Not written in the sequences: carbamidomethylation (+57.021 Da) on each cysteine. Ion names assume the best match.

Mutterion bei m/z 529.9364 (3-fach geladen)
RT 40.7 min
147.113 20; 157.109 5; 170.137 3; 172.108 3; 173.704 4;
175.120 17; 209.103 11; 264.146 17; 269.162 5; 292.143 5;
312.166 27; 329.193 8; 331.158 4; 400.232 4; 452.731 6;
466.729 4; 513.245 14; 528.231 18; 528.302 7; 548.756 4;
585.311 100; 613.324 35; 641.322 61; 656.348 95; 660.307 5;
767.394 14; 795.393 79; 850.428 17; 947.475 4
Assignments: 175.120 = y1+ +R, 329.193 = y3+ +PG, 400.232 = y4+ +A, 585.311 = y7+ +GGA, 656.348 = y8+ +A, 850.428 = y10+ +GH, 947.475 = y11+ +P, 528.231 = b5+, 641.322 = b6+ +L, 795.393 = b8+ +PG, 466.729 = b9++ +H, 157.109 = y1-H2O+, 312.166 = y3-NH3+, 613.324 = a6+, 767.394 = a8+, 209.103 = internal-HA, 292.143 = internal-PGH
Proposed sequence: RCPGGLPGHAGGAAPGR [confident, 99%]
Mods: only the fixed ones | Formula: C65H106N26O19S | Theoretical neutral mass: 1586.7848 Da | Mass error: +1.6 ppm | Protein's organism: Homo sapiens | Measured neutral mass: 1586.787 Da | Order taken from the database: R1-G5, G11-A13, P15-G16

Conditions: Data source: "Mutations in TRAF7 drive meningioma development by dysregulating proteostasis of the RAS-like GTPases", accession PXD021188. The sample under study is from Homo sapiens. Conditions of this sample: material: primary meningeal cells; extract: tryptic digest, total proteome. enzyme=trypsin. The instrument in this experiment was Q Exactive HF.